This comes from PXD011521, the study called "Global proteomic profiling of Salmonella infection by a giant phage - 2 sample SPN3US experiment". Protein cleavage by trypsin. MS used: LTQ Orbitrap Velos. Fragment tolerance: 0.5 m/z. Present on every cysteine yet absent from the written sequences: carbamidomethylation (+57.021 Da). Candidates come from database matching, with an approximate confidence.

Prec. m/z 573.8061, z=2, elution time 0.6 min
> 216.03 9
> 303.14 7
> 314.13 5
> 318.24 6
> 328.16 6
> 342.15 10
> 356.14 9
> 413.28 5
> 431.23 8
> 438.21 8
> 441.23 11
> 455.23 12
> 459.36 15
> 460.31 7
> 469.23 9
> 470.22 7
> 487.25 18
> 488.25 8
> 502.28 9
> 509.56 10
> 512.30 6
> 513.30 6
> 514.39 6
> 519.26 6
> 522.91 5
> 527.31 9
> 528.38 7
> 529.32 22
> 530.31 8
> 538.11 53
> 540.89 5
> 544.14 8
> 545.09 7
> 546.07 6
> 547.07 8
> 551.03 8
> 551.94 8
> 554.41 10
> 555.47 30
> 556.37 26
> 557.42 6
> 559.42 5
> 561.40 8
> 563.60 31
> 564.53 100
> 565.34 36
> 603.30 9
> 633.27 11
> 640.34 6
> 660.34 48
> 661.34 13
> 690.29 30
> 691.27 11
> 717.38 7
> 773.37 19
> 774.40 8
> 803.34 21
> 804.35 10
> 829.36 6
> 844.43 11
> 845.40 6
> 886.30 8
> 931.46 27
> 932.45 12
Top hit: SQSALGTAIE(me)R
Certainty: strong, 90%
Could also be: nothing close
Molecular formula: C47H83N15O18; Precursor error: -5.6 ppm; Share of listed intensity explained: 40%; Observed mass: 1145.598 Da; Residues the ladder does not order: S1-Q2, E10-R11
Peak assignments: 216.03 b2 | 303.14 b3 | 318.24 y2 | 356.14 b4-H2O | 413.28 y3-H2O | 431.23 y3 | 469.23 b5-H2O | 487.25 b5 | 502.28 y4 | 544.14 b6 | 564.53 precursor-H2O(2+) | 603.30 y5 | 660.34 y6 | 661.34 y6 iso1 | 773.37 y7 | 774.40 y7 iso1 | 829.36 b9 | 844.43 y8 | 845.40 y8 iso1 | 931.46 y9 | 932.45 y9 iso1